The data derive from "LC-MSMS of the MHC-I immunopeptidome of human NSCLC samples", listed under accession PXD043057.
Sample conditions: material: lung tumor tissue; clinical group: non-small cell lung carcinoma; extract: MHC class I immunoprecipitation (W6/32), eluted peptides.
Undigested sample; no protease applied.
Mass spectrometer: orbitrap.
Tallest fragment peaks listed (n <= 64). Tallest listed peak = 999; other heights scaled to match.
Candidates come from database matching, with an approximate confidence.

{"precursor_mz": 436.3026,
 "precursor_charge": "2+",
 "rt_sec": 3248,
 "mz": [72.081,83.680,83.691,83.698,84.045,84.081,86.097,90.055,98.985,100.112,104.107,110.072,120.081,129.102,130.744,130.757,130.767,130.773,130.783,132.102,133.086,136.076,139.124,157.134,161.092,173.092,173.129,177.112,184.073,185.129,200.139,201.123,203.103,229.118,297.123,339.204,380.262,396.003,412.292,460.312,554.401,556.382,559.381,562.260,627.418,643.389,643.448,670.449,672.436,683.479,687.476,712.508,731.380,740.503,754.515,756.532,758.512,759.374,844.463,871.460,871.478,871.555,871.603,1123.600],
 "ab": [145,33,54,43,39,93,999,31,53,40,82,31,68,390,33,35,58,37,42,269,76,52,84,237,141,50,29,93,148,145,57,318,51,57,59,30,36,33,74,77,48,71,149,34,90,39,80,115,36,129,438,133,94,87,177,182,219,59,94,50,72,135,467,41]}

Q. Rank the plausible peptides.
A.
#1 LAKVKSLL [99%]

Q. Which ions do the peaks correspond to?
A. y1 132.102; y4 460.312; y5 559.381; y6 687.476; y7 758.512; b2 185.129; b4 412.292; b6 627.418; b7 740.503; y6-NH3 670.449; a2 157.134; a7 712.508; precursor 871.603; int(SL-CO) 173.129; int(AK) 200.139; int(SL) 201.123; imm V 72.081; imm K-NH3 84.081; imm L/I 86.097